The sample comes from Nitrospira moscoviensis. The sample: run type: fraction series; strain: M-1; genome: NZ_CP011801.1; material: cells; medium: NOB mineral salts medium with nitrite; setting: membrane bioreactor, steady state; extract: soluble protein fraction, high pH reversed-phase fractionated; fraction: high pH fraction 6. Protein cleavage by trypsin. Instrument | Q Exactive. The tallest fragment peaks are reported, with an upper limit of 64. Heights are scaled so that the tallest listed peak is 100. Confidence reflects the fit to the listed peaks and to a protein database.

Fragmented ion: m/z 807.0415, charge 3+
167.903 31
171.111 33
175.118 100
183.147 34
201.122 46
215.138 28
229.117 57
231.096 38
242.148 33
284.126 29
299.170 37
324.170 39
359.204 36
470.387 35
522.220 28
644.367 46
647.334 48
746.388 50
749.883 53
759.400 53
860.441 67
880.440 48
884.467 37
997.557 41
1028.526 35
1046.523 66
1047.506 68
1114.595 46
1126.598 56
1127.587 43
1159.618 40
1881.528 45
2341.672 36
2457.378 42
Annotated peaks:
175.118	y1
860.441	y8
1046.523	y9
759.400	y7
880.440	y15-H2O²⁺
644.367	y6
1159.618	y10
359.204	y3
1028.526	y17²⁺
522.220	DYDK internal
Best candidate: M[+15.9949]TDYDKLTM[+15.9949]EIWTDATISPR
Certainty: 90%
Monoisotopic mass: 2418.1083 Da
Error: -2.3 ppm
Intensity explained: 34%
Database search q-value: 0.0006
Source protein: DNA-directed RNA polymerase subunit alpha (rpoA, A0A0K2G9L2)
Location: 193-212